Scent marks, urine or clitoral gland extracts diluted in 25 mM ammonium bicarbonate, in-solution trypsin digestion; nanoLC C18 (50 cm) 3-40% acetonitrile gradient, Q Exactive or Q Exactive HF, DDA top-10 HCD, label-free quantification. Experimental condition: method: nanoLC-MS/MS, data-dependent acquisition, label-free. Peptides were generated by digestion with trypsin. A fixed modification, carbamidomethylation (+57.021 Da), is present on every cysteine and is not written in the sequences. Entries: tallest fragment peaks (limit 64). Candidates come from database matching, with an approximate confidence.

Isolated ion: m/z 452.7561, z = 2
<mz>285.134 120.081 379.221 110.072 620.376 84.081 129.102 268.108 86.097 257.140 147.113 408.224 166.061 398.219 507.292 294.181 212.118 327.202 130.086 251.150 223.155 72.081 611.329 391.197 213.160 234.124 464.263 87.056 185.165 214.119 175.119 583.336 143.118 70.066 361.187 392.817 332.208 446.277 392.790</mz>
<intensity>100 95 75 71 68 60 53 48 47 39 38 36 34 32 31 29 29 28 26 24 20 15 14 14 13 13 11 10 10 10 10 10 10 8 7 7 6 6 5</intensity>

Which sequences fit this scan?
FHLVNFK
ID confidence: very high

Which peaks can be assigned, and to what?
72.08: immonium V; 84.08: immonium K-NH3; 86.10: immonium L/I; 87.06: immonium N; 110.07: immonium H; 120.08: immonium F; 129.10: y1-H2O; 130.09: y1-NH3; 147.11: y1; 185.17: int(LV-CO); 213.16: int(LV); 214.12: int(VN); 223.16: int(HL-CO); 251.15: int(HL); 257.14: a2; 285.13: b2; 294.18: y2; 327.20: int(LVN); 361.19: int(VNF); 379.22: y6++; 391.20: y3-NH3; 398.22: b3; 408.22: y3; 464.26: int(HLVN); 507.29: y4; 583.34: a5; 611.33: b5; 620.38: y5

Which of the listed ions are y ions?
y1, y2, y3, y4, y5 and y6.

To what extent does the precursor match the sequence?
Theory gives m/z 452.7556; the error is then +1.1 ppm.

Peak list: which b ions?
b2, b3 and b5.

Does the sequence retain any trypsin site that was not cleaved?
None present.